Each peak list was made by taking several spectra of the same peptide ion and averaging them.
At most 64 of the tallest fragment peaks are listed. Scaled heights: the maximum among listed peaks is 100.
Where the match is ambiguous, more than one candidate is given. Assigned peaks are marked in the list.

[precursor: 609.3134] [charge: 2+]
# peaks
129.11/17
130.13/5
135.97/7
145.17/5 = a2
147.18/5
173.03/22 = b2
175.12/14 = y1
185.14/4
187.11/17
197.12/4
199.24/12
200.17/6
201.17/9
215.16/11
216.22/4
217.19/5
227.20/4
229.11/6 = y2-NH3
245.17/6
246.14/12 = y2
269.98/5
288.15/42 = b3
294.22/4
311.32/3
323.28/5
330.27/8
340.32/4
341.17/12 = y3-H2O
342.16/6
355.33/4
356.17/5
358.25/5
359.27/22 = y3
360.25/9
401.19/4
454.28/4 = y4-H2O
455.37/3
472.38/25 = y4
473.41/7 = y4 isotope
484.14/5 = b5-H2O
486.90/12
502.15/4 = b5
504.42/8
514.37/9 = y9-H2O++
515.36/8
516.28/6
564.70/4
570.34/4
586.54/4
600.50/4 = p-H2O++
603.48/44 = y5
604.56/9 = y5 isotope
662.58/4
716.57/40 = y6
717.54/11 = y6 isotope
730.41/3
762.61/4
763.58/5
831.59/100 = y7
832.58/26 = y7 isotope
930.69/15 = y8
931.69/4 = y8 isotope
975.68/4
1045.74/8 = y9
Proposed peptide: GDDVDLMIIAR
Confidence: very strong, 99%
Calculated monoisotopic mass: 1216.6122 Da; Order not shown by the fragments: G1-D2

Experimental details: Biological source: Zea mays. The fragmentation method was HCD. MS2 resolution: low (0.5 m/z tolerance).